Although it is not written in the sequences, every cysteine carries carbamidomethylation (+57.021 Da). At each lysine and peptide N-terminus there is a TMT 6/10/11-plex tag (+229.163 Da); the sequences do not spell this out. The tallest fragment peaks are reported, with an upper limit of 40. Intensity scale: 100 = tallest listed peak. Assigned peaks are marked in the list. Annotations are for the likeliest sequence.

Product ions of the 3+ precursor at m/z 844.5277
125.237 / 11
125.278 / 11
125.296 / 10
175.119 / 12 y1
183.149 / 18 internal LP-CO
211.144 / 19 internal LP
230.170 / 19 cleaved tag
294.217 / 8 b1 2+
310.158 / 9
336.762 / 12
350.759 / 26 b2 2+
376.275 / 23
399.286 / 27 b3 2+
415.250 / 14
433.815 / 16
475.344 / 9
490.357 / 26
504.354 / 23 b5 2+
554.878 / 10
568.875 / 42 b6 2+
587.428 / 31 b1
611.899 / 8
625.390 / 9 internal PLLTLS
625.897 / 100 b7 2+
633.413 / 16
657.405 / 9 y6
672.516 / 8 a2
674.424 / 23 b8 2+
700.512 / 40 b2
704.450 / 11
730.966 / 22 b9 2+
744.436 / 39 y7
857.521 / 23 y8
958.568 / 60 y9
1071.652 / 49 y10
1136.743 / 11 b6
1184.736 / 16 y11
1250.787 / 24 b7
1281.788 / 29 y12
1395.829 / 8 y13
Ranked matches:
1) KLPPIENPLLTLSAVQLAR | near certain, 99%
Modifications: only the fixed ones
Theoretical neutral mass: 2530.5616 Da
Intensity explained: 79%
Backbone bonds with an ion: 13 of 18
Observed mass: 2530.561 Da
Order not fixed by the main ion series: P4-I5, A14-A18

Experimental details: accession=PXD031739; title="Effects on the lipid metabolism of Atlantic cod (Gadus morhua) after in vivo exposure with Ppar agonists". The sample was taken from Gadus morhua. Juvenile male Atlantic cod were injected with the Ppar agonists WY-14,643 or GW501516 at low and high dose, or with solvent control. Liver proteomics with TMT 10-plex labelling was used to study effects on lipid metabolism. The sample: material: liver. The digesting enzyme was trypsin. MS/MS on Q Exactive, fragmentation by HCD.